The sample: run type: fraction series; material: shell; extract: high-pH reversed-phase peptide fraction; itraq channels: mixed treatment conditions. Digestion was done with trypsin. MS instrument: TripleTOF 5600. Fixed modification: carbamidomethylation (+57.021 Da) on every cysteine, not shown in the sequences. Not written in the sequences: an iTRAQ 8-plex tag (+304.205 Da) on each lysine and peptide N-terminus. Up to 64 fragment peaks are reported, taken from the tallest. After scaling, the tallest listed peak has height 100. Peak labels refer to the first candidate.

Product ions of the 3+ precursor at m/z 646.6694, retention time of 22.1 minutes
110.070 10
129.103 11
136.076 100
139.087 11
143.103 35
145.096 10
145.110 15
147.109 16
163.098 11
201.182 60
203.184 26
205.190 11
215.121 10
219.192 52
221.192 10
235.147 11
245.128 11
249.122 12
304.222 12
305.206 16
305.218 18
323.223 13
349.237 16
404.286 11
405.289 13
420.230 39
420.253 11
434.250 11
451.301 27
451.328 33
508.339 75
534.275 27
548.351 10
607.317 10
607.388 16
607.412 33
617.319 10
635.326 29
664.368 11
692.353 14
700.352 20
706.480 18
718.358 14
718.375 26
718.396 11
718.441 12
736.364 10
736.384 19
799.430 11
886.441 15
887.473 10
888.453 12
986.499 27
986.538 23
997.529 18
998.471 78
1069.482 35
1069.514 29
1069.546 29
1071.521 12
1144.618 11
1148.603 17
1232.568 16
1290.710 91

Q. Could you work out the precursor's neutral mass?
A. Neutral mass: 1936.986 Da; formula: (m/z − 1.00728) × 3.

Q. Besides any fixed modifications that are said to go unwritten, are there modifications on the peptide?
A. No, none to report.

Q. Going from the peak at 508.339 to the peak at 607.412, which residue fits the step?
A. Between the peaks lies a gap of 99.073, matching valine (V), for which the residue mass is 99.068.

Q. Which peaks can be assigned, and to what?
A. y_1 451.328 | y_2 508.339 | y_3 607.412 | y_4 706.480 | b_1 420.230 | b_2 534.275 | b_3 635.326 | b_4 736.384 | b_6 998.471 | b_7 1069.514 | b_8 1232.568 | b_3-H2O 617.319 | b_4-H2O 718.375 | a_3 607.317 | imm. Y 136.076 | intact tag 305.218

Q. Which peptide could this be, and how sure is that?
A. DNTTFDAYVVGK
Probability correct: 0.99

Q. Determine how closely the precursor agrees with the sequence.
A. The m/z should be 646.6858 in theory, so the error is -25.4 ppm.

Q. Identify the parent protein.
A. Dienelactone hydrolase domain-containing protein (Ahy_B03g067178, A0A445A5Z7), residues 47 to 58.

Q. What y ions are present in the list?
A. y1, y2, y3 and y4.